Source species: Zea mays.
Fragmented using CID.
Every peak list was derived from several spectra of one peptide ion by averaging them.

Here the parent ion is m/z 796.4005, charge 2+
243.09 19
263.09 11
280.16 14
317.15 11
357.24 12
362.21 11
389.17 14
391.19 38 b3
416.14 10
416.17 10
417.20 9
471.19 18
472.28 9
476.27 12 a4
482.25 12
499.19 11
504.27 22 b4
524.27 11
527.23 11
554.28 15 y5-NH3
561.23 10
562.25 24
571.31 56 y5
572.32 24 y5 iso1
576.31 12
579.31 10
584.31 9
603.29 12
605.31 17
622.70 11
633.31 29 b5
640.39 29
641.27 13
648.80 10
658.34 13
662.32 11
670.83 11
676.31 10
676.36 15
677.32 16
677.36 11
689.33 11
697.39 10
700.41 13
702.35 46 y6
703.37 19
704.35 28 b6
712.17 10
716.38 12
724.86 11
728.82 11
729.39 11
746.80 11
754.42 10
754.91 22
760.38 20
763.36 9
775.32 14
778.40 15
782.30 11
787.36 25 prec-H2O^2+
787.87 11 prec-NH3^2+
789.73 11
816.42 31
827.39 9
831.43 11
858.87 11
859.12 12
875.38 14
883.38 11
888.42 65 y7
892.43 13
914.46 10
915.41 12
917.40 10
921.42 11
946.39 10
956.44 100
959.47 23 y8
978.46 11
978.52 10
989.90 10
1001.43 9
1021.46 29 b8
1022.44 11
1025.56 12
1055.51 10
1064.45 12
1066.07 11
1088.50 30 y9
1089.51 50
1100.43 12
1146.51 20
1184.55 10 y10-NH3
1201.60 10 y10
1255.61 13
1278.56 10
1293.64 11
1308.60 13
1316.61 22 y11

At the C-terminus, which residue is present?
R, that is, arginine.

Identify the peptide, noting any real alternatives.
1. KFDIEAWMPGLER: 0.99